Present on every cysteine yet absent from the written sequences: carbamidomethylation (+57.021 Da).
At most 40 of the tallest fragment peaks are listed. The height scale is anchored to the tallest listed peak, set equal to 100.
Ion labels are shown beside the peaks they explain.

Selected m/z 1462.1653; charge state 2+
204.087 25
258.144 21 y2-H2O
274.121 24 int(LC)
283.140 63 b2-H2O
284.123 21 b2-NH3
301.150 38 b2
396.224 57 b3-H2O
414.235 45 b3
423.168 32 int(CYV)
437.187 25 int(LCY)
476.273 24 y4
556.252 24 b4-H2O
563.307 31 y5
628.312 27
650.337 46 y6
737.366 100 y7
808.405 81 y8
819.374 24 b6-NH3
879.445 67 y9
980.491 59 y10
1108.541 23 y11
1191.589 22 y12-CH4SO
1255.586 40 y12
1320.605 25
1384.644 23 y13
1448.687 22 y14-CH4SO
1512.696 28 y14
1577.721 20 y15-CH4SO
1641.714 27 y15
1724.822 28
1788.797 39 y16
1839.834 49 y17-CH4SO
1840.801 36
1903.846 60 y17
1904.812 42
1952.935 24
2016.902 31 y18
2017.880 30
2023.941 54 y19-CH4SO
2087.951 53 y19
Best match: EK[+43.0058]LCYVALDFEQEM[+15.9949]QTAASSSSLEK 0.90
Mods: carbamylation on K2 and oxidation on M14
Calculated monoisotopic mass: 2922.3263 Da
Precursor error: -3.5 ppm
Share of listed intensity explained: 84%
Backbone bonds with an ion: 18 of 24
Order not fixed by the main ion series: E1-K2, C4-V6, S22-K25

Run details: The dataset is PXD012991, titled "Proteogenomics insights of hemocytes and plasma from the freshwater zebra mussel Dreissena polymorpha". The sample analysed here came from Dreissena polymorpha. Cleaved with trypsin. Spectrometer: Q Exactive.